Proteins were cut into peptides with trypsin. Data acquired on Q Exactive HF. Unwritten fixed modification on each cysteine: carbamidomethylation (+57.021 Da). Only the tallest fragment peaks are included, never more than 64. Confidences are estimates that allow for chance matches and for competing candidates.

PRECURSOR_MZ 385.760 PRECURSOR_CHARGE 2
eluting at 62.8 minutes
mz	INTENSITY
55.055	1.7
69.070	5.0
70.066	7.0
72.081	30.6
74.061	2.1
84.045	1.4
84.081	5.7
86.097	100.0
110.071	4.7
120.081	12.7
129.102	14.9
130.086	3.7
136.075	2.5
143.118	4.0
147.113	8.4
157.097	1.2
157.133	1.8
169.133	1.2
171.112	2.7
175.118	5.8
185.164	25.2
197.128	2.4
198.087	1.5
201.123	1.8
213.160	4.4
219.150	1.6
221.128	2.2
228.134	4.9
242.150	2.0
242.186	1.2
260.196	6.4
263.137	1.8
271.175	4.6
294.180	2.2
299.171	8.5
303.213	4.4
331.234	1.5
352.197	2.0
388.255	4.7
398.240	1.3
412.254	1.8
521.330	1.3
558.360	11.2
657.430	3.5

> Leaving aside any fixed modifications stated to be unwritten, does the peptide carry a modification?
No reportable modification.

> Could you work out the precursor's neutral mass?
M = (m/z − 1.00728) × 2 = 769.505 Da.

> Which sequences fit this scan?
IVGLGALK, probability 0.85 or IVIGQIK, probability 0.10
More than one sequence is compatible with the scan.

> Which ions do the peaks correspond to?
y1 at 147.11, y2 at 260.20, y3 at 331.23, y4 at 388.26, y6 at 558.36, y7 at 657.43, b2 at 213.16, y1-H2O at 129.10, y1-NH3 at 130.09, a2 at 185.16, a3 at 242.19, int GL-CO at 143.12, int VG at 157.10, int GL at 171.11, int GLG at 228.13, int LGA at 242.15, int GLGA at 299.17, V immonium at 72.08, K-NH3 immonium at 84.08, L/I immonium at 86.10

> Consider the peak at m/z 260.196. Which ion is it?
m/z 260.196 is labelled y2, which refers to the last 2 residues (LK), charge 1+.

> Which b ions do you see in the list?
b2.

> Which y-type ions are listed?
y1, y2, y3, y4, y6 and y7.